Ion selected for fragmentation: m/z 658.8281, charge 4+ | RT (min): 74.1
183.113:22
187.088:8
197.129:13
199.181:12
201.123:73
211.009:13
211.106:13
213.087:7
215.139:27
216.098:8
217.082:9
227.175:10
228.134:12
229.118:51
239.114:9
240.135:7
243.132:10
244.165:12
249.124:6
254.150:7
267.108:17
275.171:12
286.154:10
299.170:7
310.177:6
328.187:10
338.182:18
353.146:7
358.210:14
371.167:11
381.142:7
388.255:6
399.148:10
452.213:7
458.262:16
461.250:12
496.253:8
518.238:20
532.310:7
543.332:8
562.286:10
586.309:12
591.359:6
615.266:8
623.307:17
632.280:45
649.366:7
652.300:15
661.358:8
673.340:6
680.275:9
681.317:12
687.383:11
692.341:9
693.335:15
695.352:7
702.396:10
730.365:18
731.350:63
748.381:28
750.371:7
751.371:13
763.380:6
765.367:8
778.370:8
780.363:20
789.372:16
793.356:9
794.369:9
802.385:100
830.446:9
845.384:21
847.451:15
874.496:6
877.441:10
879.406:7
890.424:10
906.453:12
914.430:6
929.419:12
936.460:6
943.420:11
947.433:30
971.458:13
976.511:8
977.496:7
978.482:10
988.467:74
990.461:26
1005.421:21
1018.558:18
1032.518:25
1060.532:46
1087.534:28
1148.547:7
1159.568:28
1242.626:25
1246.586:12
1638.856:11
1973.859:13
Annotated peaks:
mz,ion
562.286,y5
661.358,y6
748.381,y7
847.451,y8
976.511,y9
267.108,b2
652.300,b6
789.372,b7
890.424,b8
947.433,b9
1060.532,b10
1159.568,b11
730.365,y7-H2O
731.350,y7-NH3
778.370,y15-NH3(2+)
929.419,b9-H2O
1242.626,b12-H2O
239.114,a2
1032.518,a10
299.170,internal GQI
Proposed sequence: HESGQIHTGLVTQPNGEVSVNDSVK
Assignment confidence: 0.99
Close rivals: none found
PTMs: none
Elemental formula: C110H178N34O41
Source protein: T-complex protein 1 subunit theta (G4VPS5)
Location: 471-495
Residues the ladder does not order: H1-E2, S3-I6, T12-G16, N21-K25

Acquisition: The analysed material came from Schistosoma mansoni. Sample conditions: material: male head; time: adult, 45 days after mouse infection; sex: male. Digestion of the proteins employed trypsin.